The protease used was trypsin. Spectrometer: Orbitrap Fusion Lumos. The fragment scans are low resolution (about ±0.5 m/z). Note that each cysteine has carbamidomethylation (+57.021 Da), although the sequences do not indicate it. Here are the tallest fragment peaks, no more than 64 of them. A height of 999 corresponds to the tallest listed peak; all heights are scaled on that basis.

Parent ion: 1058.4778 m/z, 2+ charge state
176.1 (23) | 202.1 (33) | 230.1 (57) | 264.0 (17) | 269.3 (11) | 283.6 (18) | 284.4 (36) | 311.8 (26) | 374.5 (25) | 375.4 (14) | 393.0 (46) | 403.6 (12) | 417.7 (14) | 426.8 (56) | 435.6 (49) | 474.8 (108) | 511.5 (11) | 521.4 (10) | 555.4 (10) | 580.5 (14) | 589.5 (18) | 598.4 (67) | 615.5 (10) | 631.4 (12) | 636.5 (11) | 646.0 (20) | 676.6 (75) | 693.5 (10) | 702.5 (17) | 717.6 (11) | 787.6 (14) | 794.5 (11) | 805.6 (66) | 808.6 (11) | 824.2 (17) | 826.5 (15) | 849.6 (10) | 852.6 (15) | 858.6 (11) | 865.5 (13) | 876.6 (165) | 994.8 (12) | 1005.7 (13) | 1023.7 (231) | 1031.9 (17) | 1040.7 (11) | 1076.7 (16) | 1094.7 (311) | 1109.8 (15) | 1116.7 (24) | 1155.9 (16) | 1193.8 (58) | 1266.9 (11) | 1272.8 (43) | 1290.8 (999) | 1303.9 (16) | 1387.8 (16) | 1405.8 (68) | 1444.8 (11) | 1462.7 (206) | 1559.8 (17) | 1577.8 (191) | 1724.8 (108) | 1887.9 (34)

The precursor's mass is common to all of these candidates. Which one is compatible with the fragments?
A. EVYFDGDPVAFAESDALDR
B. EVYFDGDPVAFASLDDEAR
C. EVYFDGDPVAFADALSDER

Answer: A (EVYFDGDPVAFAESDALDR).

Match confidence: confident, 99%
Ions assigned: 676.6 y6; 805.6 y7; 876.6 y8; 1023.7 y9; 1094.7 y10; 1193.8 y11; 1290.8 y12; 1405.8 y13; 1462.7 y14; 1577.8 y15; 1724.8 y16; 1887.9 y17; 1272.8 y12-H2O; 374.5 b3-H2O